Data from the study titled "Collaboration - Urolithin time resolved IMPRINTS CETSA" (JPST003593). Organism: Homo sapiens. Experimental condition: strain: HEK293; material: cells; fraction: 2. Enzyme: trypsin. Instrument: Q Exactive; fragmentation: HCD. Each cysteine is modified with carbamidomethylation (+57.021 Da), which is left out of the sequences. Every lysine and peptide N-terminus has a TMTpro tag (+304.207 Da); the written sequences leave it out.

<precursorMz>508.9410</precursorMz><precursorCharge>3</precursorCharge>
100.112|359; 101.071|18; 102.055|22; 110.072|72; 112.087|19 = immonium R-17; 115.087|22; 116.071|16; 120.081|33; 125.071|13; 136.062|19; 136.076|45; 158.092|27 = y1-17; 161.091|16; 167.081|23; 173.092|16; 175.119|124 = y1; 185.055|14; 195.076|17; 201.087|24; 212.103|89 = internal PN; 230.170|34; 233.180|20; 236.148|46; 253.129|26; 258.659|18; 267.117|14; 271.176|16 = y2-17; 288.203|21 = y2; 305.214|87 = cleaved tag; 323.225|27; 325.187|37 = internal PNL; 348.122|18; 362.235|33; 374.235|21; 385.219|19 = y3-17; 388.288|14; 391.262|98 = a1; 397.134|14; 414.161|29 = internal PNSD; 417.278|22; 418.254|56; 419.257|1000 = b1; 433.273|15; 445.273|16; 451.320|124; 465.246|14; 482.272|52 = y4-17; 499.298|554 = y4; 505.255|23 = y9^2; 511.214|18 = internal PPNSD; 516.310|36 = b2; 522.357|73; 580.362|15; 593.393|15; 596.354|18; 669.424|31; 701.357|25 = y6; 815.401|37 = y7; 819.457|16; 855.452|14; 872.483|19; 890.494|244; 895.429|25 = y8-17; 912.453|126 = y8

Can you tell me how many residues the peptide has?
11 residues long.

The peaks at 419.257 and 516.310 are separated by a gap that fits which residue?
The two peaks differ by 97.053; this matches proline (P), residue mass 97.053.

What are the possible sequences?
NPPPNSDPNLR (99%)